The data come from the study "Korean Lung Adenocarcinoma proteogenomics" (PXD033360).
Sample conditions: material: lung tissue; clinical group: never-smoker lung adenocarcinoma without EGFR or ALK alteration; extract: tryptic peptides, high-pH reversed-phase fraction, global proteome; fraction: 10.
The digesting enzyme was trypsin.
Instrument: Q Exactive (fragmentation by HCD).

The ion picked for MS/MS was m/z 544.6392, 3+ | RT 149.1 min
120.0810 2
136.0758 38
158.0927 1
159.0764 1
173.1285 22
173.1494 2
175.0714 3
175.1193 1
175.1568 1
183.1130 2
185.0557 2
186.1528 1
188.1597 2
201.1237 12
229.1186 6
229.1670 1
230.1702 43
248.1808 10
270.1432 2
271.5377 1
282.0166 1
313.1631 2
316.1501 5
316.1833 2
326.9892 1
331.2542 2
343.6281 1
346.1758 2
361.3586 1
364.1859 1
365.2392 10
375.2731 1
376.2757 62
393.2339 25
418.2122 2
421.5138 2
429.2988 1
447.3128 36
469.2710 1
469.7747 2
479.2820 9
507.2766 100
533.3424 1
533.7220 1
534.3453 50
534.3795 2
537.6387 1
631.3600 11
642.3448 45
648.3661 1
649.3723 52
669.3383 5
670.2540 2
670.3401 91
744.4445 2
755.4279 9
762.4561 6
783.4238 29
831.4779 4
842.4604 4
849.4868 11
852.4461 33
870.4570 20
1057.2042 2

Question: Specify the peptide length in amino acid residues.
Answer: The peptide has 10 residues.

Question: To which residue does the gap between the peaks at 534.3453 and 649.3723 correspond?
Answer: Gap 115.0270: aspartate (D), residue mass 115.0269.

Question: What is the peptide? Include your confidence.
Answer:
* [+229.1629]-YNYLSLDSAK[+229.1629]	0.99

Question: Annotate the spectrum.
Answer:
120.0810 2 unassigned
136.0758 38 imm. Y
158.0927 1 unassigned
159.0764 1 int(SA)
173.1285 22 int(LS-CO)
173.1494 2 unassigned
175.0714 3 unassigned
175.1193 1 unassigned
175.1568 1 unassigned
183.1130 2 int(LS-H2O)
185.0557 2 unassigned
186.1528 1 unassigned
188.1597 2 unassigned
201.1237 12 int(LS)
229.1186 6 int(LD)
229.1670 1 unassigned
230.1702 43 whole tag
248.1808 10 unassigned
270.1432 2 unassigned
271.5377 1 unassigned
282.0166 1 unassigned
313.1631 2 unassigned
316.1501 5 int(SLD)
316.1833 2 y(4)-H2O^2
326.9892 1 unassigned
331.2542 2 unassigned
343.6281 1 unassigned
346.1758 2 int(YLS-H2O)
361.3586 1 unassigned
364.1859 1 int(YLS)
365.2392 10 a(1)
375.2731 1 unassigned
376.2757 62 y(1)
393.2339 25 b(1)
418.2122 2 unassigned
421.5138 2 unassigned
429.2988 1 unassigned
447.3128 36 y(2)
469.2710 1 unassigned
469.7747 2 unassigned
479.2820 9 a(2)
507.2766 100 b(2)
533.3424 1 unassigned
533.7220 1 unassigned
534.3453 50 y(3)
534.3795 2 unassigned
537.6387 1 unassigned
631.3600 11 y(4)-H2O
642.3448 45 a(3)
648.3661 1 unassigned
649.3723 52 y(4)
669.3383 5 unassigned
670.2540 2 unassigned
670.3401 91 b(3)
744.4445 2 y(5)-H2O
755.4279 9 a(4)
762.4561 6 y(5)
783.4238 29 b(4)
831.4779 4 y(6)-H2O
842.4604 4 a(5)
849.4868 11 y(6)
852.4461 33 b(5)-H2O
870.4570 20 b(5)
1057.2042 2 unassigned

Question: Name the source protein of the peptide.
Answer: Unconventional myosin-Ib (MYO1B, O43795), residues 232 to 241.

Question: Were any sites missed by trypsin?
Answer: No site was missed.

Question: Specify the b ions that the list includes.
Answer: b1, b2, b3, b4 and b5.

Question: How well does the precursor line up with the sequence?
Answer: Expected m/z 544.6397; deviation -0.9 ppm.